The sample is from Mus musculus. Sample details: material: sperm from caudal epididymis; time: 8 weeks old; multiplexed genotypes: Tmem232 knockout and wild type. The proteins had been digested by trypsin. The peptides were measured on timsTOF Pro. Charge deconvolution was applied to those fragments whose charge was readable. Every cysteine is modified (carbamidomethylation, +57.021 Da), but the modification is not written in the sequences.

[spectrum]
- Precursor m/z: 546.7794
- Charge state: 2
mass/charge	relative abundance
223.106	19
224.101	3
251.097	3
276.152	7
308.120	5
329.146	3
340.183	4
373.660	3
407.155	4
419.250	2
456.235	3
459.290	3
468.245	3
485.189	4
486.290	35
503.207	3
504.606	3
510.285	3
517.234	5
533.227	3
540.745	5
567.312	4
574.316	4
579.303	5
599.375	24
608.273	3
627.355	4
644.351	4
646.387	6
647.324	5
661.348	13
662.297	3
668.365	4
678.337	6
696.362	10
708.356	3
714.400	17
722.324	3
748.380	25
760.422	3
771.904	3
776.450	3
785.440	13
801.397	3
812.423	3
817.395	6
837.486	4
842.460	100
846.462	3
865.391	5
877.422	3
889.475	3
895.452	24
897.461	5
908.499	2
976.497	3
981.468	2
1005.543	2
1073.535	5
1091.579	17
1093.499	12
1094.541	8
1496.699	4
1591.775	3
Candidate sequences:
1. SYGADLPLEK (prob. 99%)
Precursor mass error: -5.2 ppm
Bonds covered: 7 of 9
Source protein: Peroxisomal acyl-coenzyme A oxidase 3 (Acox3, Q9EPL9)
Observed mass: 1091.544 Da
Order not shown by the fragments: P7-L8, E9-K10
Peak labels: 842.46 is y8 | 486.29 is y4 | 599.38 is y5 | 223.11 is a2 | 714.40 is y6 | 785.44 is y7 | 276.15 is y2 | 817.40 is b8 | 308.12 is b3 | 407.16 is YGAD internal | 340.18 is PLE internal | 1005.54 is y9